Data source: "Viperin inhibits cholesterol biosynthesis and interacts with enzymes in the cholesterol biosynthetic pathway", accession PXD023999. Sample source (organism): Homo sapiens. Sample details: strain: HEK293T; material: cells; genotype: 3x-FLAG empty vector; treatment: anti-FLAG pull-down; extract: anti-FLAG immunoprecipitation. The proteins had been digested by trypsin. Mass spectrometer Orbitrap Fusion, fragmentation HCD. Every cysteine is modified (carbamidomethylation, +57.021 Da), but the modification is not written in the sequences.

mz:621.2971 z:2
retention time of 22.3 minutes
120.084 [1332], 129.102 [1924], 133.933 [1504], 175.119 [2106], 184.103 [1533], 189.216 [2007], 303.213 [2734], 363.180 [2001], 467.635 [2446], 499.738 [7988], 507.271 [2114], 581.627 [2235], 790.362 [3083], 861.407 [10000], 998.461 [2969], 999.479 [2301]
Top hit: DKHAEDNEKR
Confidence: 99%
Modified residues: none
Molecular formula: C49H80N18O20
Precursor error: +0.0 ppm
Bond coverage: 5 of 9
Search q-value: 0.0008
Precursor neutral mass: 1240.580 Da
Fragment matches:
y1	175.119
y2	303.213
y6	790.362
y7	861.407
y8	998.461
y8++	499.738
b3-H2O	363.180